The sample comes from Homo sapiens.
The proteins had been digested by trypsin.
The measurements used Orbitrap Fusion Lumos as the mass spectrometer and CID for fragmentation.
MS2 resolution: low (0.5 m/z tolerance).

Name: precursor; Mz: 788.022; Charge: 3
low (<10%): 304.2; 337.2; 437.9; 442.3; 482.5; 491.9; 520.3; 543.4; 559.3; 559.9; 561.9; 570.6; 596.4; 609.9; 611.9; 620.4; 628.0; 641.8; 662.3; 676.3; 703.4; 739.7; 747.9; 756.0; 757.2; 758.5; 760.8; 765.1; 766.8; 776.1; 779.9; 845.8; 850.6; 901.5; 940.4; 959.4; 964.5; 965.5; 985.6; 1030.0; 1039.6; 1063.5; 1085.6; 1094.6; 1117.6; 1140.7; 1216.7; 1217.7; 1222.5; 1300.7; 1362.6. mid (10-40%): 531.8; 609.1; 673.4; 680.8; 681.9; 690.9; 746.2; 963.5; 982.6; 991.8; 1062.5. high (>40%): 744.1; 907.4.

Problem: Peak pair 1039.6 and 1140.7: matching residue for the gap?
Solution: Here the gap is 101.1, a match for threonine (T) with its residue mass of 101.0.

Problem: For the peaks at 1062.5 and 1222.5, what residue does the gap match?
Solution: The gap equals 160.0 and corresponds to cysteine (C) with carbamidomethylation, which has a residue mass of 160.0.

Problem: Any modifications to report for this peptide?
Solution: Yes. To be listed: a TMT 6/10/11-plex tag on the N-terminus, carbamidomethylation on C3, carbamidomethylation on C10, oxidation on M13 and carbamidomethylation on C14.

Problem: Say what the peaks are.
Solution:
304.2  y(2)
543.4  y(5)
703.4  y(6)
1062.5  y(9)
531.8  y(9)^2+
1222.5  y(10)
611.9  y(10)^2+
662.3  y(11)^2+
690.9  y(12)^2+
673.4  b(4)
982.6  b(7)
1039.6  b(8)
1140.7  b(9)
1300.7  b(10)
1030.0  b(17)^2+
779.9  y(14)-H2O^2+
561.9  b(9)-H2O^2+
641.8  b(10)-H2O^2+
985.6  b(16)-H2O^2+
1085.6  b(18)-H2O^2+
758.5  a(5)
1063.5  y(9) isotope

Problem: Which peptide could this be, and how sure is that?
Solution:
- (tmt)-PGC(cam)ELPVGTC(cam)PDM(ox)C(cam)PAAER | 99%

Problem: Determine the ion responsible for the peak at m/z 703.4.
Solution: It is y(6) at m/z 703.4: the last 6 residues (CPAAER), charge 1+.

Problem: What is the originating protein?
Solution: SAC3 domain-containing protein 1 (SAC3D1, A6NKF1), residues 48 to 66.

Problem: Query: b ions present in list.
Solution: b4, b7, b8, b9, b10 and b17.

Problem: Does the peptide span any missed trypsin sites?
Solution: Zero.